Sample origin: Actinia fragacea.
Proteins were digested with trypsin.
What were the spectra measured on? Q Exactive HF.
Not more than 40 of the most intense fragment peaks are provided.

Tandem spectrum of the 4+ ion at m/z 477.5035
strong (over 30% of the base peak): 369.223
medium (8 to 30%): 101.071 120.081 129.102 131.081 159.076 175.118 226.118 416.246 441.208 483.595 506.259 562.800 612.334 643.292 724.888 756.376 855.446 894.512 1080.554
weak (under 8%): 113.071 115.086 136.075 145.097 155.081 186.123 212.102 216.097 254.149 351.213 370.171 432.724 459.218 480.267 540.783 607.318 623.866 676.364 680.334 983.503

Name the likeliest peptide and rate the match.
ASQTAPQVLFSHRDPPR 99%

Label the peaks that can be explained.
101.071 is immonium Q, 120.081 is immonium F, 131.081 is a2, 159.076 is b2, 175.118 is y1, 216.097 is int SQ, 226.118 is int PQ, 351.213 is y3-H2O, 369.223 is y3, 370.171 is b4-H2O, 432.724 is y7(2+), 441.208 is b5-H2O, 459.218 is b5, 483.595 is y12(3+), 506.259 is y8(2+), 562.800 is y9(2+), 612.334 is y10(2+), 676.364 is y11(2+), 724.888 is y12(2+)

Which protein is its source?
Arp2/3 complex 34 kDa subunit (LOC116308718, A0A6P8J5R1, Actinia tenebrosa), residues 189 to 205.

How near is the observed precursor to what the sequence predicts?
The computed m/z is 477.5025; the error is therefore +2.1 ppm.